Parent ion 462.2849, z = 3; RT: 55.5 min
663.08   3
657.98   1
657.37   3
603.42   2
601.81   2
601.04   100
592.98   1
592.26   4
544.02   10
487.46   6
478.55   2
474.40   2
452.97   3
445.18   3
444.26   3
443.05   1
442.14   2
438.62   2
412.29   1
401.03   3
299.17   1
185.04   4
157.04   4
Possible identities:
* ALNIEKLELTLK - almost certain
PTMs: none
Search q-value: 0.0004
Assigned peaks:
663.08   3 = ?
657.98   1 = ?
657.37   3 = y11++
603.42   2 = y5+
601.81   2 = ?
601.04   100 = y10++
592.98   1 = ?
592.26   4 = ?
544.02   10 = y9++
487.46   6 = y8++
478.55   2 = ?
474.40   2 = y4+
452.97   3 = ?
445.18   3 = ?
444.26   3 = ?
443.05   1 = ?
442.14   2 = ?
438.62   2 = ?
412.29   1 = b4+
401.03   3 = ?
299.17   1 = b3+
185.04   4 = b2+
157.04   4 = ?

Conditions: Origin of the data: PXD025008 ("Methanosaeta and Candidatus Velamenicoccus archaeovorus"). The peptides come from proteins digested with trypsin. For these measurements the instrument was LTQ Orbitrap Velos and fragmentation was done by CID. MS2 resolution: low (0.5 m/z tolerance).